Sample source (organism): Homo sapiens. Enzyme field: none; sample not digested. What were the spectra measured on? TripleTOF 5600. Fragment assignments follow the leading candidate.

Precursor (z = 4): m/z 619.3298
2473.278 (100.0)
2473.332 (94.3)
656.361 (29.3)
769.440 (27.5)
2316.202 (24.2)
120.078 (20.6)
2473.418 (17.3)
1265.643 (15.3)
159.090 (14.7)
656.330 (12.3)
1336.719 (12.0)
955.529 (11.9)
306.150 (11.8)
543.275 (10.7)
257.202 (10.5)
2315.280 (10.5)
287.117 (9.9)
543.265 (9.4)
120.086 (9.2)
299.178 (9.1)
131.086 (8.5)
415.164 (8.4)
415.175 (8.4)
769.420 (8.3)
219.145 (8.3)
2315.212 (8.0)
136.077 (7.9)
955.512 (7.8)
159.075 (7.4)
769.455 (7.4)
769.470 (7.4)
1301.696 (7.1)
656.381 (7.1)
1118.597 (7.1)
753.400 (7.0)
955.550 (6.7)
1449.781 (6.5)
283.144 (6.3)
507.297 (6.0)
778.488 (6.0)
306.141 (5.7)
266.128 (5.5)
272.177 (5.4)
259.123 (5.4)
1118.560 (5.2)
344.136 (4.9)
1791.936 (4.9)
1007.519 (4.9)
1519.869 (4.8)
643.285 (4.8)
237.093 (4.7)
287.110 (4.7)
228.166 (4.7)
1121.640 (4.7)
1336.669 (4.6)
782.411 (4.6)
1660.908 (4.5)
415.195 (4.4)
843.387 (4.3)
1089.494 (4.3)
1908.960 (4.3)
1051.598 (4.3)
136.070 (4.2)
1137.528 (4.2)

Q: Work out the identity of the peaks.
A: y(2) 287.117 | y(3) 344.136 | y(4) 415.175 | y(5) 543.275 | y(6) 656.361 | y(7) 769.440 | y(8) 955.512 | y(9) 1118.597 | y(10) 1265.643 | y(11) 1336.669 | y(12) 1449.781 | y(13)^2+ 782.411 | y(19) 2316.202 | b(2) 159.075 | b(3) 306.141 | b(9)-H2O 1007.519 | b(10)-NH3 1121.640 | a(2) 131.086 | int(AGH) 266.128 | int(KSYK) 507.297 | immonium F 120.078 | immonium Y 136.077 | immonium W 159.090

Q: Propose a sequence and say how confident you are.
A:
1. SAFVKSYKNLAFYWILKAGHM | 0.99